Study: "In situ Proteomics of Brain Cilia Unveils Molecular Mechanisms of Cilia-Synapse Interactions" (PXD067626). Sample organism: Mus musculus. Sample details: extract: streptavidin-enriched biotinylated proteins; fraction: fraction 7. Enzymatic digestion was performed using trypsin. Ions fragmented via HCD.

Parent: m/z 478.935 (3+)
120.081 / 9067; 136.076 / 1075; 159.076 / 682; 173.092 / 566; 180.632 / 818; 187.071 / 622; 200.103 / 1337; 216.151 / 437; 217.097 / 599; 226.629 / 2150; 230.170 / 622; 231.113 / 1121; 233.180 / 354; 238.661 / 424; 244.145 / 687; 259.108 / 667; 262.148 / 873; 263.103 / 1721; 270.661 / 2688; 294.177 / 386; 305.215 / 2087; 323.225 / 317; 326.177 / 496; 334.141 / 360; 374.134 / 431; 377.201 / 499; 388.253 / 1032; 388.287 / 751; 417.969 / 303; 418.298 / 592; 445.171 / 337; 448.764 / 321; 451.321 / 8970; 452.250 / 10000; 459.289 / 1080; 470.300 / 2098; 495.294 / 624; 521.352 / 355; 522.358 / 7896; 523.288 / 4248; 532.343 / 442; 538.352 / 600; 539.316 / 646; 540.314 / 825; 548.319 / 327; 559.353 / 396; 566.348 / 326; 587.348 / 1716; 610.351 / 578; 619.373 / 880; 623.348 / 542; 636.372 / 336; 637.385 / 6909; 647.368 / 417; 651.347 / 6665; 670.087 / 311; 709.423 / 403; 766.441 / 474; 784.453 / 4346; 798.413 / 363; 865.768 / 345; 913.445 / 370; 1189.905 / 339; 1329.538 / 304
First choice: [+304.2071]-M[+15.9949]AQFDAK[+304.2071] (high)
Molecular formula: C51[13C]14H105N11[15N]4O18S | Theoretical neutral mass: 1433.7834 Da | Share of listed intensity explained: 72% | Cleavages seen: 6 of 6 | From protein: Elongation factor 1-gamma (Eef1g, Q9D8N0) | Taxon: Mus musculus | Measured neutral mass: 1433.783 Da
Annotation:
* 120.081 = immonium F
* 159.076 = internal-DA-CO
* 187.071 = internal-DA
* 200.103 = internal-AQ
* 263.103 = internal-FD
* 305.215 = tag ion
* 334.141 = internal-FDA
* 451.321 = y1+
* 452.250 = b1+
* 459.289 = b2-CH4SO+
* 495.294 = a2+
* 522.358 = y2+
* 523.288 = b2+
* 587.348 = b3-CH4SO+
* 619.373 = y3-H2O+
* 623.348 = a3+
* 637.385 = y3+
* 651.347 = b3+
* 766.441 = y4-H2O+
* 784.453 = y4+
* 798.413 = b4+
* 913.445 = b5+